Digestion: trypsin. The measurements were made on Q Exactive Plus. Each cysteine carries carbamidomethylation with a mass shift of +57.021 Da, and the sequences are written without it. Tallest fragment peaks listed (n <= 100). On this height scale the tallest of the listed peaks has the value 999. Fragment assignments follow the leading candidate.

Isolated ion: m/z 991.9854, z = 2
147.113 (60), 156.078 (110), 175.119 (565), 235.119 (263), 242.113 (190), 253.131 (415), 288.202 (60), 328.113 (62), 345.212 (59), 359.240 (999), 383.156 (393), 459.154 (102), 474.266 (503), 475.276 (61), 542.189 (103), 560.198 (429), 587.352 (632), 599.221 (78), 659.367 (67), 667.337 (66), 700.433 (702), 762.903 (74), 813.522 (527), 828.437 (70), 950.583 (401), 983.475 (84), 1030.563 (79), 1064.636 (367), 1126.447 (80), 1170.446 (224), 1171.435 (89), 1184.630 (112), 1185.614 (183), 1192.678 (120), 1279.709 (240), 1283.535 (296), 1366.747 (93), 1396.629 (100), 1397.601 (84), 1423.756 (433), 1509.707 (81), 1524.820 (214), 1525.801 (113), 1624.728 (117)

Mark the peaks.
175.119 [y(1)], 288.202 [y(2)], 359.240 [y(3)], 474.266 [y(4)], 587.352 [y(5)], 700.433 [y(6)], 813.522 [y(7)], 950.583 [y(8)], 1064.636 [y(9)], 1192.678 [y(10)], 1279.709 [y(11)], 1366.747 [y(12)], 1423.756 [y(13)], 1524.820 [y(14)], 762.903 [y(14)++], 828.437 [y(15)++], 328.113 [b(3)], 459.154 [b(4)], 560.198 [b(5)], 1170.446 [b(11)], 1283.535 [b(12)], 1396.629 [b(13)], 1509.707 [b(14)], 1624.728 [b(15)], 542.189 [b(5)-H2O], 599.221 [b(6)-H2O], 983.475 [precursor-NH3++]

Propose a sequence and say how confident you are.
[Gln->pyro-Glu]-QTDMTGSSQNHLLLDALR - 99%

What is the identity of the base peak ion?
m/z 359.240 is y(3): the last 3 residues (ALR), charge 1+.

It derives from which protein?
Kinesin-like protein KIF21B (Kif21b, Q9QXL1), residues 1065 to 1082.

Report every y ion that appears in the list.
y1, y2, y3, y4, y5, y6, y7, y8, y9, y10, y11, y12, y13, y14 and y15.

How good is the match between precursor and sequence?
Calculated m/z 991.9836 implies an error of +1.8 ppm.